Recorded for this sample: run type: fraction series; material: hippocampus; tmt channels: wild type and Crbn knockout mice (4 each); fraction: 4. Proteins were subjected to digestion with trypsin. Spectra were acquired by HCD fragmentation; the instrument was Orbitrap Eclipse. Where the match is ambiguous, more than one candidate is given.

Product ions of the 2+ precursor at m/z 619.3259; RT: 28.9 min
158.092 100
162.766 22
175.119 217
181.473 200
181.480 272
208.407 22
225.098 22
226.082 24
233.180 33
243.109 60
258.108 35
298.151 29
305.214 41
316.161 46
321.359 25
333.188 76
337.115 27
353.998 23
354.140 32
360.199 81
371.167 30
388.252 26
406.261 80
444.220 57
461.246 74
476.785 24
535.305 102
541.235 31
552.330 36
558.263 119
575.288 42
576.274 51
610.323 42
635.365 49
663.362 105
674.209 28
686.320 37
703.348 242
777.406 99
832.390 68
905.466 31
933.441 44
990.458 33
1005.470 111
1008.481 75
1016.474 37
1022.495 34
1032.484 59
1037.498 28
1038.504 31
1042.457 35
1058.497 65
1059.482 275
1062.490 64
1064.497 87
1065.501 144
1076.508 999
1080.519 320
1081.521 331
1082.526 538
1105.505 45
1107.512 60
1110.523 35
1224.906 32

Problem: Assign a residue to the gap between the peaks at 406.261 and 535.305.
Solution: The gap equals 129.044 and corresponds to glutamate (E), which has a residue mass of 129.043.

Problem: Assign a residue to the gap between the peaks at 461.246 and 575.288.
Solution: The gap equals 114.042 and corresponds to asparagine (N), which has a residue mass of 114.043.

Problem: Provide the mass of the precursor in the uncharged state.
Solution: A neutral mass of 1236.637 Da follows from (m/z − 1.00728) × 2.

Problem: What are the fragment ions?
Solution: 175.12 [y1]; 333.19 [y3]; 461.25 [y4]; 575.29 [y5]; 703.35 [y6]; 832.39 [y7]; 406.26 [b1]; 535.31 [b2]; 663.36 [b3]; 777.41 [b4]; 905.47 [b5]; 158.09 [y1-NH3]; 316.16 [y3-NH3]; 444.22 [y4-NH3]; 558.26 [y5-NH3]; 686.32 [y6-NH3]; 635.37 [a3]; 610.32 [precursor-H2O^2]; 371.17 [int QNQ]; 305.21 [tag ion]

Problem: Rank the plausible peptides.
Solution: [+304.2071]-TEQNQGTR, confident

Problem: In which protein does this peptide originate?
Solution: Serine/threonine-protein kinase mTOR (MTOR, P42345, Homo sapiens), residues 874 to 881; it is shared, with other genes numbering 1.

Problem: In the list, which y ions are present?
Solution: y1, y3, y4, y5, y6 and y7.

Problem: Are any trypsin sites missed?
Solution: Zero missed sites.

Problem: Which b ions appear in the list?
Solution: b1, b2, b3, b4 and b5.